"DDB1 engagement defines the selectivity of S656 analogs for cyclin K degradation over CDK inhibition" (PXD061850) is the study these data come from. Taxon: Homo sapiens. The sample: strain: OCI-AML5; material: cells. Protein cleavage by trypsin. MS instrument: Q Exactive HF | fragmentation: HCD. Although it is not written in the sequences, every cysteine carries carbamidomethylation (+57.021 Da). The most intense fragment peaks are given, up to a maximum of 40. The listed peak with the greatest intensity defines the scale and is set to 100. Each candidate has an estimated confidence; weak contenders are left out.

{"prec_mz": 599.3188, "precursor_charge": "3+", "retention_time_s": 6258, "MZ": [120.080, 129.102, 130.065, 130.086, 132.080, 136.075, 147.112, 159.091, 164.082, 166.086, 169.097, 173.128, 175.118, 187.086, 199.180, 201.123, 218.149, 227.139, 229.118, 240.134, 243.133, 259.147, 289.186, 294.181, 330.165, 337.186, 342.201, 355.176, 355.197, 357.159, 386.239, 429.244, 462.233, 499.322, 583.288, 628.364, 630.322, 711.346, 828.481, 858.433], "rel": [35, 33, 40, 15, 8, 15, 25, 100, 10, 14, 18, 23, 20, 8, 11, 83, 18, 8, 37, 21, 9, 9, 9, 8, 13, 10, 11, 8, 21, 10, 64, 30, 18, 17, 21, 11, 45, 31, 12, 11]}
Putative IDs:
#1 [Delta:H(2)C(2)]-KAEPMQWASLELPAAK (0.85)
Modifications: an acetaldehyde adduct on the N-terminus | Monoisotopic mass: 1794.9338 Da | Error: +0.4 ppm | Share of listed intensity explained: 59% | Bond coverage: 10 of 15 | Precursor neutral mass: 1794.935 Da
Fragment matches: 129.102 y1-H2O; 130.086 y1-NH3; 147.112 y1; 159.091 imm W; 169.097 b3-H2O(2+); 201.123 y2-NH3; 218.149 y2; 240.134 int(PAA); 243.133 int(LE); 289.186 y3; 330.165 int(SLE); 337.186 b3-H2O; 355.197 b3; 357.159 int(PMQ); 386.239 y4; 499.322 y5; 583.288 b5; 628.364 y6; 711.346 b6; 828.481 y8